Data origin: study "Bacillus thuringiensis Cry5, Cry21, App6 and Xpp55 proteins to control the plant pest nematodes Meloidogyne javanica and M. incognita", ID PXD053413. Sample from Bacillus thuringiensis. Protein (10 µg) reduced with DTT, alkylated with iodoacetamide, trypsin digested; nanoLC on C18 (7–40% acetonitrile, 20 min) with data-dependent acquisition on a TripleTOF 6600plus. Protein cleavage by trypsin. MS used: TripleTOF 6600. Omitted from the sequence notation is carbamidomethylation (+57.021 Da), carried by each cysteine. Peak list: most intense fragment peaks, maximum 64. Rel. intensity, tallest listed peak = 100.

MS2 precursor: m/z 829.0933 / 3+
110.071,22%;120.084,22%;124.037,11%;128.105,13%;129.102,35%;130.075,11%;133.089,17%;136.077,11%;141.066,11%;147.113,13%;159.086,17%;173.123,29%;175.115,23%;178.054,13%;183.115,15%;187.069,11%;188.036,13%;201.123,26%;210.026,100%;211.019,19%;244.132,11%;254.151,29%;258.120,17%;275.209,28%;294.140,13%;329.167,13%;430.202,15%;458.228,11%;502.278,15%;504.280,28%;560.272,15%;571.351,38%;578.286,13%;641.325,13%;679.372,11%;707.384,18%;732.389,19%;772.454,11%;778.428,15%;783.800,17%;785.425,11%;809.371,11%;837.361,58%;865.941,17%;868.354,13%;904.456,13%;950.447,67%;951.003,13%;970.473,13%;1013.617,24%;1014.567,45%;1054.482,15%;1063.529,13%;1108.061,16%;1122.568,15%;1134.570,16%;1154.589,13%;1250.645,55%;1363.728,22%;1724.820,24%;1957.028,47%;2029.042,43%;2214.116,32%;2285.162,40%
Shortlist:
1) VTAGEAGGITQHIGAYQVEVNDKK [0.90]
Calculated mass: 2484.2609 Da | Error: -1.1 ppm | Share of listed intensity explained: 33% | Bonds covered: 10 of 23 | Precursor neutral mass: 2484.258 Da | Stretches of unproven order: V1-T2, G4-E5, G7-H12, G14-V18, E19-V20, N21-D22
Explained peaks:
110.071,22% = imm. H;120.084,22% = unknown;124.037,11% = unknown;128.105,13% = unknown;129.102,35% = y1-H2O;130.075,11% = unknown;133.089,17% = unknown;136.077,11% = imm. Y;141.066,11% = unknown;147.113,13% = y1;159.086,17% = unknown;173.123,29% = unknown;175.115,23% = unknown;178.054,13% = unknown;183.115,15% = b2-H2O;187.069,11% = unknown;188.036,13% = unknown;201.123,26% = b2;210.026,100% = unknown;211.019,19% = unknown;244.132,11% = y4-NH3++;254.151,29% = b3-H2O;258.120,17% = unknown;275.209,28% = y2;294.140,13% = unknown;329.167,13% = unknown;430.202,15% = unknown;458.228,11% = b5;502.278,15% = unknown;504.280,28% = y4;560.272,15% = unknown;571.351,38% = unknown;578.286,13% = unknown;641.325,13% = unknown;679.372,11% = unknown;707.384,18% = unknown;732.389,19% = y6;772.454,11% = unknown;778.428,15% = unknown;783.800,17% = unknown;785.425,11% = unknown;809.371,11% = unknown;837.361,58% = unknown;865.941,17% = unknown;868.354,13% = unknown;904.456,13% = unknown;950.447,67% = unknown;951.003,13% = unknown;970.473,13% = unknown;1013.617,24% = unknown;1014.567,45% = unknown;1054.482,15% = unknown;1063.529,13% = unknown;1108.061,16% = unknown;1122.568,15% = b12;1134.570,16% = y22-NH3++;1154.589,13% = unknown;1250.645,55% = y11;1363.728,22% = y12;1724.820,24% = unknown;1957.028,47% = y18;2029.042,43% = unknown;2214.116,32% = y21;2285.162,40% = y22